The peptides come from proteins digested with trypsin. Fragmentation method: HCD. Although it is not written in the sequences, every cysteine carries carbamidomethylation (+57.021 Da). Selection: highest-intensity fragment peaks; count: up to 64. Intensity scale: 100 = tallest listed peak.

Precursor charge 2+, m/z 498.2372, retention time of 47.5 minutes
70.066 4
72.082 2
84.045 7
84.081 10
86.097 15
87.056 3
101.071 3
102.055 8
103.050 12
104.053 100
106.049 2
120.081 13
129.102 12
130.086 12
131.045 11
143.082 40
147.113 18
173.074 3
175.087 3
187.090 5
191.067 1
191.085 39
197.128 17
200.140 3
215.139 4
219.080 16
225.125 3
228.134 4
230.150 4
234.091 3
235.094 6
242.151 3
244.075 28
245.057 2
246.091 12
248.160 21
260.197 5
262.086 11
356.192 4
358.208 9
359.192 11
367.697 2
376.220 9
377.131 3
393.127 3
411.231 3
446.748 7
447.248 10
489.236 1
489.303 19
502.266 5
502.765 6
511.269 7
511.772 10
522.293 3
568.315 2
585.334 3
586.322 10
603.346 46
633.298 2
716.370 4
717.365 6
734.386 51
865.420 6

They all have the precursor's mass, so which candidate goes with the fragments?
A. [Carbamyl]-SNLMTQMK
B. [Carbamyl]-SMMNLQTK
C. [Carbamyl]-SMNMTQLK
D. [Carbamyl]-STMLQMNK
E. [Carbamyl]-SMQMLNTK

Final answer: B, [Carbamyl]-SMMNLQTK. Looking at matched b and y ions, we get 3 for A, 11 for B, 8 for C, 3 for D and 7 for E.

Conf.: firm, 99%
Interpreted peaks: 84.045 (imm(Q-NH3)) | 84.081 (imm(K-NH3)) | 86.097 (imm(L/I)) | 87.056 (imm(N)) | 101.071 (imm(Q)) | 103.050 (a1) | 104.053 (imm(M)) | 129.102 (y1-H2O) | 130.086 (y1-NH3) | 131.045 (b1) | 147.113 (y1) | 200.140 (int(NL-CO)) | 228.134 (int(NL)) | 230.150 (y2-H2O) | 234.091 (a2) | 242.151 (int(LQ)) | 244.075 (b2-H2O) | 246.091 (int(MN)) | 248.160 (y2) | 262.086 (b2) | 356.192 (int(NLQ)) | 358.208 (y3-H2O) | 359.192 (y3-NH3) | 367.697 (y6 2+) | 376.220 (y3) | 377.131 (int(MMN)) | 393.127 (b3) | 489.303 (y4) | 585.334 (y5-H2O) | 586.322 (y5-NH3) | 603.346 (y5) | 716.370 (y6-H2O) | 717.365 (y6-NH3) | 734.386 (y6) | 865.420 (y7)